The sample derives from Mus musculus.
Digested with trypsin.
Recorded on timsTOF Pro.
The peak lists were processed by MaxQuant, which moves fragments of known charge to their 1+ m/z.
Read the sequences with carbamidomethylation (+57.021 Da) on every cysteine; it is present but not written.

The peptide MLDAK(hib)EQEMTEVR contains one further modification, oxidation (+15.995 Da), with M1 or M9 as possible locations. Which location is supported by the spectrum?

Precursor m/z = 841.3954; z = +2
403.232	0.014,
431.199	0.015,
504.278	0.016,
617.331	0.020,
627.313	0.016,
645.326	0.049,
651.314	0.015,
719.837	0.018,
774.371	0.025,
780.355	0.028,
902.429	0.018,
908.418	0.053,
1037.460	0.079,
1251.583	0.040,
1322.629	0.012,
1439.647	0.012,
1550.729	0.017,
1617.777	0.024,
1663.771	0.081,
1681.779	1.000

The ions b5 at 645.326, y7 at 908.418 and y8 at 1037.460 fit M9 and not M1. Site = M9; peptide = MLDAK(hib)EQEM(ox)TEVR.

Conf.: good, 90%
Peak assignments: [(1681.779, "p"), (1037.460, "y8"), (908.418, "y7"), (645.326, "b5"), (1251.583, "y9"), (780.355, "y6"), (774.371, "b6"), (617.331, "a5"), (902.429, "b7"), (1550.729, "y12"), (627.313, "b5-H2O"), (504.278, "y4"), (651.314, "y5"), (431.199, "b4"), (403.232, "y3"), (1322.629, "y10")]